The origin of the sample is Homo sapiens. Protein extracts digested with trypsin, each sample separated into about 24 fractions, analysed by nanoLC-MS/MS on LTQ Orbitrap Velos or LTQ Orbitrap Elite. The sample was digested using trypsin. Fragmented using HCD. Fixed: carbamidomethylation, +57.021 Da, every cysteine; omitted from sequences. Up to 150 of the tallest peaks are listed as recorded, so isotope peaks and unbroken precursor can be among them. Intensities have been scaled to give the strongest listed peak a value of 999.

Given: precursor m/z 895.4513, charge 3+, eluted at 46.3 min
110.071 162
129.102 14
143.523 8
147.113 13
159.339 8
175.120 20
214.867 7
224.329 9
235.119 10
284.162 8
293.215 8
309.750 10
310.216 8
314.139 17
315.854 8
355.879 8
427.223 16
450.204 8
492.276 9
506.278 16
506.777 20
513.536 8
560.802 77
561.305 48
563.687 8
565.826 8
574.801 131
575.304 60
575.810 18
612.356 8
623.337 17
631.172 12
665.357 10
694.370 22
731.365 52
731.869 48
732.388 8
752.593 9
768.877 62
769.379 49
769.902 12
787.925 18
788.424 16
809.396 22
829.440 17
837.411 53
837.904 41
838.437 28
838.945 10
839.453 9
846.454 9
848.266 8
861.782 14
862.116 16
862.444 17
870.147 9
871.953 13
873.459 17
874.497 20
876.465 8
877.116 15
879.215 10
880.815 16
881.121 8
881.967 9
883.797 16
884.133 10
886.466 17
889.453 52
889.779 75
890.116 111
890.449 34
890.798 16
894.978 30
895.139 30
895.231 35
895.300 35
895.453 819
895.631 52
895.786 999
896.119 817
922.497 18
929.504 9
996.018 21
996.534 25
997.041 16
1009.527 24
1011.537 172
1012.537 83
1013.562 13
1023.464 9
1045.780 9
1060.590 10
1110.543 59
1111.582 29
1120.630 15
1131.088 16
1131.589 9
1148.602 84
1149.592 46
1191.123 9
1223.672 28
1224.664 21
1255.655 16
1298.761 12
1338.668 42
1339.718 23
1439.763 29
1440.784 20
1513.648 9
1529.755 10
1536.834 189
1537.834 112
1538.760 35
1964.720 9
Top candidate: [+42.0106]-LLRFQSSHHPTDITSLDQYVER
Conf.: 90%
Next best: nothing close
Modifications: acetylation on the N-terminus | Molecular formula: C118H182N34O38 | Calculated monoisotopic mass: 2683.3354 Da | Precursor mass error: -1.2 ppm | Share of listed intensity explained: 69% | Bond coverage: 13 of 21 | Source protein: Endoplasmin (HSP90B1, P14625) | Position in protein: 509-530 | Precursor neutral mass: 2683.332 Da
Annotated peaks: immonium H = 110.071, y1 = 175.120, internal HP = 235.119, internal PTDI = 427.223, b8²⁺ = 506.278, b8²⁺ iso1 = 506.777, b9²⁺ = 574.801, b9²⁺ iso1 = 575.304, b9²⁺ iso2 = 575.810, b10²⁺ = 623.337, b12²⁺ = 731.365, b12²⁺ iso1 = 731.869, y13²⁺ = 768.877, y13²⁺ iso1 = 769.379, b13²⁺ = 787.925, b13²⁺ iso1 = 788.424, y6 = 809.396, b14-H2O²⁺ = 829.440, y14²⁺ = 837.411, b14²⁺ = 838.437, b14²⁺ iso1 = 838.945, b14²⁺ iso2 = 839.453, b7 = 874.497, b15²⁺ = 881.967, parent-H2O³⁺ = 889.453, parent³⁺ = 895.453, parent³⁺ iso1 = 895.786, parent³⁺ iso2 = 896.119, b16-H2O²⁺ = 929.504, b17²⁺ = 996.018, b8 = 1011.537, b8 iso1 = 1012.537, y9 = 1110.543, b9 = 1148.602, b20²⁺ = 1191.123, y11 = 1338.668